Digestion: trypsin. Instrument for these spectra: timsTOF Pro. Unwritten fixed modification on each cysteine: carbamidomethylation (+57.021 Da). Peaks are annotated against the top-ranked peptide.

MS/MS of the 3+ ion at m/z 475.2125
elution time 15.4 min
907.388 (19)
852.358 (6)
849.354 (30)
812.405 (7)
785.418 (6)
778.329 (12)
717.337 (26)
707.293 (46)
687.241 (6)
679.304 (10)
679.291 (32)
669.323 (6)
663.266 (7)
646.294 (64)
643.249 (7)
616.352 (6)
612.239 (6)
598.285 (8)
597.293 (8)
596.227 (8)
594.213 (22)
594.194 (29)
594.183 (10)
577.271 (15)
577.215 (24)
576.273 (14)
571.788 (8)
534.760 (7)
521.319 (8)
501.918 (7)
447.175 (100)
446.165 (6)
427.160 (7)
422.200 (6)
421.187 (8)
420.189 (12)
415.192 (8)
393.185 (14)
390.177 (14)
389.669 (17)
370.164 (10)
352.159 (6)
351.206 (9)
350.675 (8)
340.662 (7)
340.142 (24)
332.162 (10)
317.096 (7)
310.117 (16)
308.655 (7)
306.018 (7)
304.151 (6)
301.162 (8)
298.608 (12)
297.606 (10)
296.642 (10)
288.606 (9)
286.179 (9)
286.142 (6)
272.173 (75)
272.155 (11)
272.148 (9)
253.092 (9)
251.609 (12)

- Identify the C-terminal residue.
  Arginine [R].

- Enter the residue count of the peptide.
  Length: 13 residues.

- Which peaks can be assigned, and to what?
  272.173 -> y2, 646.294 -> y6, 717.337 -> y7, 253.092 -> b2, 310.117 -> b3, 447.175 -> b4, 594.213 -> b5, 297.606 -> b5++, 707.293 -> b6, 778.329 -> b7, 389.669 -> b7++, 849.354 -> b8, 812.405 -> y8-H2O, 577.271 -> y11-H2O++, 288.606 -> b5-H2O++, 332.162 -> int M(+15.99)LA

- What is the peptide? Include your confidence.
  DHGHM(+15.99)LAAGMDPR (high, 99%)

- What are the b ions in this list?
  b2, b3, b4, b5, b6, b7 and b8.

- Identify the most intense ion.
  The peak at m/z 447.175 is assigned to b4, which represents the first 4 residues (DHGH), charge 1+.

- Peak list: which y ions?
  y2, y6 and y7.